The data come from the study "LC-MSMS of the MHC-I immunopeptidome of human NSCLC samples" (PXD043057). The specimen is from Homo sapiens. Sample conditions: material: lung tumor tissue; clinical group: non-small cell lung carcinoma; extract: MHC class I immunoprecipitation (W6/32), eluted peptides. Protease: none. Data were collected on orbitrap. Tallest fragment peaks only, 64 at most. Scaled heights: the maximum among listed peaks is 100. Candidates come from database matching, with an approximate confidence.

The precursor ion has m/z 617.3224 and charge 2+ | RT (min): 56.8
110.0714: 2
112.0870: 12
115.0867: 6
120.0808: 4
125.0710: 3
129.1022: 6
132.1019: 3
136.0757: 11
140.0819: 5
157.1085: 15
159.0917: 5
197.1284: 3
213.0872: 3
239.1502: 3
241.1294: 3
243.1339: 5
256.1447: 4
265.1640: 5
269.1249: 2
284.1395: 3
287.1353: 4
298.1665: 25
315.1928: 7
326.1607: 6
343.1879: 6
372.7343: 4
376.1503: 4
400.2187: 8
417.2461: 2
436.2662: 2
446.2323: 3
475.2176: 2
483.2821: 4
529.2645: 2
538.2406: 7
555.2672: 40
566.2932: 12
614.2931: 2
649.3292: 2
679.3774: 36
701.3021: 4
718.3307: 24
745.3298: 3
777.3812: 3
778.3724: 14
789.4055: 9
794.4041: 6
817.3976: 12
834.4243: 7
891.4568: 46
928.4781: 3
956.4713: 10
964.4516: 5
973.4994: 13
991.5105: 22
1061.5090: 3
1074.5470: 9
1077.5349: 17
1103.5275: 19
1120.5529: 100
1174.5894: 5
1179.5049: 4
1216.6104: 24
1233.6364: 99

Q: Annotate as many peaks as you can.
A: 132.1019 -> y1, 417.2461 -> y3, 679.3774 -> y5, 794.4041 -> y6, 891.4568 -> y7, 446.2323 -> y7++, 1077.5349 -> y8, 343.1879 -> b2, 555.2672 -> b4, 718.3307 -> b5, 817.3976 -> b6, 973.4994 -> b7, 243.1339 -> y2-H2O, 400.2187 -> y3-NH3, 777.3812 -> y6-NH3, 326.1607 -> b2-NH3, 538.2406 -> b4-NH3, 701.3021 -> b5-NH3, 956.4713 -> b7-NH3, 315.1928 -> a2, 789.4055 -> a6, 1233.6364 -> precursor, 376.1503 -> internal PDY, 475.2176 -> internal PDYV, 112.0870 -> imm R-NH3, 136.0757 -> imm Y, 159.0917 -> imm W

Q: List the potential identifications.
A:
1) RWPDYVREL [high]

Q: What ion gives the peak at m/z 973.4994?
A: m/z 973.4994 is due to b7, that is, the first 7 residues (RWPDYVR), charge 1+.

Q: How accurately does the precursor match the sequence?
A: With a calculated m/z of 617.3224, the error comes to 0.0 ppm.

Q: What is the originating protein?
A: ATP-dependent DNA/RNA helicase DHX36 (DHX36, Q9H2U1), residues 442 to 450.